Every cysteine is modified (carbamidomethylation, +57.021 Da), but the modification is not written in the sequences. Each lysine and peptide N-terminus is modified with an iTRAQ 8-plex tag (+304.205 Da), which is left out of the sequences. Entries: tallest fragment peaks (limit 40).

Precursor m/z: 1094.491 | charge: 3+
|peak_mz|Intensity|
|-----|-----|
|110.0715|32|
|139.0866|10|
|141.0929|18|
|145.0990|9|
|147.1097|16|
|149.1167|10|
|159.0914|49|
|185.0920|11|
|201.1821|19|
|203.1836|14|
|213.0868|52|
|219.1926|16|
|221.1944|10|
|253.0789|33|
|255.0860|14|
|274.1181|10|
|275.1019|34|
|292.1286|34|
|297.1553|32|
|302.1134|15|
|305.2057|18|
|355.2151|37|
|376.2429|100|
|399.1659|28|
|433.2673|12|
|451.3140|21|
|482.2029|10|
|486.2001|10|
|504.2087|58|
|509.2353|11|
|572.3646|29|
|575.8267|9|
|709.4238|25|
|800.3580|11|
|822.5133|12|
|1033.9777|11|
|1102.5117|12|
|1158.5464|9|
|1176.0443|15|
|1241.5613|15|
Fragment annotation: y2 (292.13) | y4 (504.21) | y7 (800.36) | b1 (376.24) | b3 (572.36) | b4 (709.42) | b4^2 (355.22) | b5 (822.51) | b17^2 (1033.98) | b18^2 (1102.51) | b19^2 (1176.04) | b20^2 (1241.56) | y2-H2O (274.12) | y4-H2O (486.20) | b9-H2O^2 (575.83) | int. PD-CO (185.09) | int. PD (213.09) | int. PAQ (297.16) | int. DW (302.11) | int. PDW (399.17) | int. PAQPD (509.24) | immonium H (110.07) | immonium W (159.09)
Best hit: APVHITTGSAGCDENHDHFMPAQPDWS
Assignment confidence: very likely, 90%
Modified residues: only the fixed ones | Molecular formula: C134[13C]7H205N40[15N]O46S2 | Calculated mass: 3280.4609 Da | Intensity explained: 69% | Bonds covered: 10 of 26 | Observed mass: 3280.451 Da | Specificity: one end was not made by the enzyme | Residues whose order the peaks leave open: P2-V3, T6-D17, P21-Q23, P24-D25, W26-S27

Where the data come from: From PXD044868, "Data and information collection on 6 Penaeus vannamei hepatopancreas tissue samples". The specimen is from Penaeus vannamei. Experimental condition: material: hepatopancreas; treatment: white spot syndrome virus infection; time: 12 h post infection. Peptides were generated by digestion with trypsin. Instrument = Q Exactive HF.